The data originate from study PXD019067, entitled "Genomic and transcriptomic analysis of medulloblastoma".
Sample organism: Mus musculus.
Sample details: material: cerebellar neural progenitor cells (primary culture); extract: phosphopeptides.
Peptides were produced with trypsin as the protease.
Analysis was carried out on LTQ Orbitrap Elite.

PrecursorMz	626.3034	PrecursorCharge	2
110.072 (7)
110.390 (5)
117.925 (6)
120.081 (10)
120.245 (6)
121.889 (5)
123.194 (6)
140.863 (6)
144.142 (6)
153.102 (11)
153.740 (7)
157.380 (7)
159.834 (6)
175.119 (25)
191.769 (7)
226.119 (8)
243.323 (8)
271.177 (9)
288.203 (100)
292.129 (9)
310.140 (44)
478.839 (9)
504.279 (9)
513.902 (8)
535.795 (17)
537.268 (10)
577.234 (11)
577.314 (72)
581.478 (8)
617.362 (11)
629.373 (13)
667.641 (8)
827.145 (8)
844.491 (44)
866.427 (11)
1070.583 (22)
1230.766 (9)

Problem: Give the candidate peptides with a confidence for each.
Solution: T(+79.97)PENLITDIR
P(correct): 0.99
Could also be: none

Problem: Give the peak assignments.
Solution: 175.119 is y1+, 288.203 is y2+, 504.279 is y4+, 617.362 is y5+, 844.491 is y7+, 1070.583 is y9+, 535.795 is y9++, 271.177 is y2-NH3+, 310.140 is b3-H3PO4+, 537.268 is b5-H3PO4+, 866.427 is b8-H3PO4+, 577.314 is precursor-H3PO4++

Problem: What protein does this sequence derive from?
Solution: HAUS augmin-like complex, subunit 6 (Haus6, Q6NV99), residues 582 to 591.

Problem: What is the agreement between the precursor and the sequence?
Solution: Using the theoretical m/z of 626.3027, one obtains an error of +1.2 ppm.